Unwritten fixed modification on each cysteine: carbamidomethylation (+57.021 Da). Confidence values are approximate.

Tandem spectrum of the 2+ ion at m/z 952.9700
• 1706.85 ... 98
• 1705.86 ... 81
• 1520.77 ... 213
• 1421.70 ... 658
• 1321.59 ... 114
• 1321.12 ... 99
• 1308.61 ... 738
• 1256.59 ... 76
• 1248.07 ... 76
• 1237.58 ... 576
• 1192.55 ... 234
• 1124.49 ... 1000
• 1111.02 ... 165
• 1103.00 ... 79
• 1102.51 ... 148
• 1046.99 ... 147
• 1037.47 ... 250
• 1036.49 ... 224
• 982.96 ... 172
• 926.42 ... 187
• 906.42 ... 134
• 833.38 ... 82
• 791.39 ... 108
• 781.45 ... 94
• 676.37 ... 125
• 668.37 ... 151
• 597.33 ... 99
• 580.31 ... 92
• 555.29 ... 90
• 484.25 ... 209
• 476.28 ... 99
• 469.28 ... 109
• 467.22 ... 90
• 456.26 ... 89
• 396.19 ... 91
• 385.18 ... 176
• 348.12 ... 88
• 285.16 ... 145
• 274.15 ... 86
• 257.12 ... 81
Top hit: AQGQVLAISMDDAESLTR - near certain, 99%
Modifications: none
Formula: C78H133N23O30S
Calculated mass: 1903.9309 Da
Error: -2.9 ppm
Bonds covered: 12 of 17
Protein match: thioredoxin-dependent peroxiredoxin (MXAN_6310, Q1CYT8)
Species: Myxococcus xanthus
Order not shown by the fragments: A1-Q2, A13-E14, S15-R18
Ions assigned:
• 1706.85 ... 98 (y16 M+1)
• 1705.86 ... 81 (y16)
• 1520.77 ... 213 (y14)
• 1421.70 ... 658 (y13)
• 1321.59 ... 114 (?)
• 1321.12 ... 99 (?)
• 1308.61 ... 738 (y12)
• 1256.59 ... 76 (?)
• 1248.07 ... 76 (?)
• 1237.58 ... 576 (y11)
• 1192.55 ... 234 (?)
• 1124.49 ... 1000 (y10)
• 1111.02 ... 165 (?)
• 1103.00 ... 79 (?)
• 1102.51 ... 148 (?)
• 1046.99 ... 147 (?)
• 1037.47 ... 250 (y9)
• 1036.49 ... 224 (?)
• 982.96 ... 172 (?)
• 926.42 ... 187 (?)
• 906.42 ... 134 (y8)
• 833.38 ... 82 (?)
• 791.39 ... 108 (y7)
• 781.45 ... 94 (b8)
• 676.37 ... 125 (y6)
• 668.37 ... 151 (b7)
• 597.33 ... 99 (b6)
• 580.31 ... 92 (b6-NH3)
• 555.29 ... 90 (?)
• 484.25 ... 209 (b5)
• 476.28 ... 99 (y4)
• 469.28 ... 109 (?)
• 467.22 ... 90 (b5-NH3)
• 456.26 ... 89 (a5)
• 396.19 ... 91 (?)
• 385.18 ... 176 (b4)
• 348.12 ... 88 (?)
• 285.16 ... 145 (internal-GQV)
• 274.15 ... 86 (?)
• 257.12 ... 81 (b3)

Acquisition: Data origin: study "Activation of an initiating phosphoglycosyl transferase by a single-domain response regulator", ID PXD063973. Taxon: Myxococcus xanthus DK 1622. Conditions of this sample: strain: DK1622 background; material: cells. Peptides were produced with trypsin as the protease. Peptides were fragmented with HCD and the spectra were recorded on Orbitrap Exploris 480.